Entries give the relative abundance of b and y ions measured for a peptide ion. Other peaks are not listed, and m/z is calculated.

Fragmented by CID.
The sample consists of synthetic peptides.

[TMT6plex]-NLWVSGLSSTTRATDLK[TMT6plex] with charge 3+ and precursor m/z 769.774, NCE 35
[344.213,90] <b(1)>, [376.276,90] <y(1)>, [457.297,100] <b(2)>, [489.360,549] <y(2)>, [517.314,10] <y(7)^2>, [567.838,10] <y(8)^2>,
[604.387,40] <y(3)>, [611.354,30] <y(9)^2>, [643.377,110] <b(3)>, [654.870,40] <y(10)^2>, [705.434,80] <y(4)>, [711.412,20] <y(11)^2>,
[739.922,80] <y(12)^2>, [742.445,130] <b(4)>, [776.472,50] <y(5)>, [783.438,90] <y(13)^2>, [801.944,10] <b(13)^2>, [829.477,40] <b(5)>,
[832.973,80] <y(14)^2>, [852.468,30] <b(14)^2>, [886.498,50] <b(6)>, [909.981,999] <b(15)^2>, [926.012,210] <y(15)^2>, [966.523,50] <b(16)^2>,
[982.554,140] <y(16)^2>, [999.582,40] <b(7)>, [1086.615,20] <b(8)>, [1173.646,10] <b(9)>, [1308.732,10] <y(10)>

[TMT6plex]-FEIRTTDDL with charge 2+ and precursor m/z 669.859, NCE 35
[377.239,30] <b(1)>, [388.237,40] <b(4)^2>, [438.761,10] <b(5)^2>, [463.203,10] <y(4)>, [489.285,20] <b(6)^2>, [506.281,180] <b(2)>,
[546.798,639] <b(7)^2>, [604.311,999] <b(8)^2>, [619.365,40] <b(3)>, [720.352,20] <y(6)>, [833.436,130] <y(7)>, [962.479,20] <y(8)>

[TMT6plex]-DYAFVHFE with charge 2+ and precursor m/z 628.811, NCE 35
[295.129,90] <y(2)>, [345.197,30] <b(1)>, [432.188,210] <y(3)>, [481.750,739] <b(6)^2>, [508.260,10] <b(2)>, [531.256,30] <y(4)>,
[555.284,410] <b(7)^2>, [579.298,60] <b(3)>, [678.325,10] <y(5)>, [726.366,290] <b(4)>, [825.434,999] <b(5)>, [912.425,20] <y(7)>,
[962.493,120] <b(6)>

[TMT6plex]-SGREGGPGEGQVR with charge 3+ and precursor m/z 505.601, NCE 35
[175.119,205] <y(1)>, [230.137,102] <y(4)^2>, [265.666,115] <b(3)^2>, [274.187,64] <y(2)>, [317.202,26] <b(1)>, [323.169,13] <y(6)^2>,
[330.187,102] <b(4)^2>, [358.698,77] <b(5)^2>, [371.696,410] <y(7)^2>, [374.224,51] <b(2)>, [387.209,154] <b(6)^2>, [400.206,38] <y(8)^2>,
[402.246,38] <y(3)>, [428.717,26] <y(9)^2>, [435.735,51] <b(7)^2>, [459.267,448] <y(4)>, [464.246,141] <b(8)^2>, [493.239,230] <y(10)^2>,
[528.767,410] <b(9)^2>, [530.325,26] <b(3)>, [557.278,179] <b(10)^2>, [571.289,38] <y(11)^2>, [588.310,115] <y(5)>, [599.800,90] <y(12)^2>,
[621.307,999] <b(11)^2>, [645.331,218] <y(6)>, [659.367,51] <b(4)>, [670.841,807] <b(12)^2>, [716.389,115] <b(5)>, [742.384,179] <y(7)>,
[799.406,51] <y(8)>, [856.427,77] <y(9)>, [985.470,38] <y(10)>

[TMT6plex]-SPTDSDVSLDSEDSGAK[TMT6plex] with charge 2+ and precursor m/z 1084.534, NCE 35
[317.202,50] <b(1)>, [376.276,110] <y(1)>, [447.313,40] <y(2)>, [504.334,80] <y(3)>, [515.303,40] <b(3)>, [591.366,749] <y(4)>,
[630.330,899] <b(4)>, [706.393,160] <y(5)>, [717.362,50] <b(5)>, [832.389,749] <b(6)>, [835.436,60] <y(6)>, [922.468,999] <y(7)>,
[926.437,90] <y(16)^2>, [931.457,210] <b(7)>, [1018.489,110] <b(8)>, [1037.495,250] <y(8)>, [1131.573,70] <b(9)>, [1150.579,110] <y(9)>,
[1237.611,350] <y(10)>, [1246.600,729] <b(10)>, [1333.632,20] <b(11)>, [1336.679,519] <y(11)>, [1451.706,60] <y(12)>, [1462.675,80] <b(12)>,
[1538.738,689] <y(13)>, [1577.702,410] <b(13)>, [1653.765,30] <y(14)>, [1664.734,20] <b(14)>, [1721.755,20] <b(15)>, [1754.813,10] <y(15)>,
[1792.792,60] <b(16)>, [1851.866,170] <y(16)>

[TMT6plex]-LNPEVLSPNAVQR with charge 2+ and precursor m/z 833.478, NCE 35
[303.178,20] <y(2)>, [343.254,260] <b(1)>, [402.246,10] <y(3)>, [457.297,529] <b(2)>, [473.283,20] <y(4)>, [554.350,30] <b(3)>,
[587.326,10] <y(5)>, [683.393,270] <b(4)>, [684.379,290] <y(6)>, [771.411,330] <y(7)>, [782.461,280] <b(5)>, [884.495,290] <y(8)>,
[895.545,340] <b(6)>, [982.577,270] <b(7)>, [983.563,350] <y(9)>, [1112.606,50] <y(10)>, [1193.673,40] <b(9)>, [1209.659,999] <y(11)>,
[1264.710,50] <b(10)>, [1323.702,480] <y(12)>, [1363.778,80] <b(11)>, [1491.837,80] <b(12)>

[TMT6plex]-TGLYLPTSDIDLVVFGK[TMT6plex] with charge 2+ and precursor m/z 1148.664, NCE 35
[331.218,20] <b(1)>, [376.276,50] <y(1)>, [388.239,70] <b(2)>, [433.297,90] <y(2)>, [501.323,270] <b(3)>, [580.366,200] <y(3)>,
[664.387,579] <b(4)>, [679.434,210] <y(4)>, [760.432,10] <y(12)^2>, [777.471,729] <b(5)>, [778.502,380] <y(5)>, [874.524,10] <b(6)>,
[891.586,330] <y(6)>, [975.571,30] <b(7)>, [983.559,10] <y(16)^2>, [1006.613,70] <y(7)>, [1062.603,30] <b(8)>, [1119.698,240] <y(8)>,
[1177.630,240] <b(9)>, [1234.724,50] <y(9)>, [1290.714,50] <b(10)>, [1321.756,50] <y(10)>, [1405.741,300] <b(11)>, [1422.804,40] <y(11)>,
[1518.825,80] <b(12)>, [1519.857,999] <y(12)>, [1617.894,100] <b(13)>, [1632.941,160] <y(13)>, [1716.962,120] <b(14)>, [1796.004,80] <y(14)>,
[1864.031,50] <b(15)>, [1921.052,10] <b(16)>, [1966.110,20] <y(16)>

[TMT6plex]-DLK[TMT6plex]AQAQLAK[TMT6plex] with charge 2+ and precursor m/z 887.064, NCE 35
[345.197,30] <b(1)>, [376.276,90] <y(1)>, [447.313,70] <y(2)>, [458.281,20] <b(2)>, [507.821,10] <b(5)^2>, [543.340,10] <b(6)^2>,
[560.397,60] <y(3)>, [607.369,50] <b(7)^2>, [658.427,50] <y(8)^2>, [663.911,50] <b(8)^2>, [688.456,40] <y(4)>, [699.429,60] <b(9)^2>,
[714.969,999] <y(9)^2>, [759.493,90] <y(5)>, [815.539,130] <b(3)>, [958.588,110] <y(7)>, [1014.635,90] <b(5)>, [1085.672,60] <b(6)>,
[1213.730,80] <b(7)>, [1315.846,30] <y(8)>, [1326.815,80] <b(8)>, [1397.852,90] <b(9)>, [1428.930,40] <y(9)>

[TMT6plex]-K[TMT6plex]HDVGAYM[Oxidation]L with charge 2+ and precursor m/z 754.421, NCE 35
[279.137,50] <y(2)>, [442.201,100] <y(3)>, [469.795,210] <b(4)^2>, [498.306,150] <b(5)^2>, [533.824,470] <b(6)^2>, [570.259,50] <y(5)>,
[587.428,140] <b(1)>, [615.356,999] <b(7)^2>, [669.328,250] <y(6)>, [688.873,919] <b(8)^2>, [724.487,170] <b(2)>, [784.355,30] <y(7)>,
[839.514,629] <b(3)>, [921.413,120] <y(8)>, [938.582,180] <b(4)>, [995.604,60] <b(5)>, [1066.641,150] <b(6)>, [1229.704,120] <b(7)>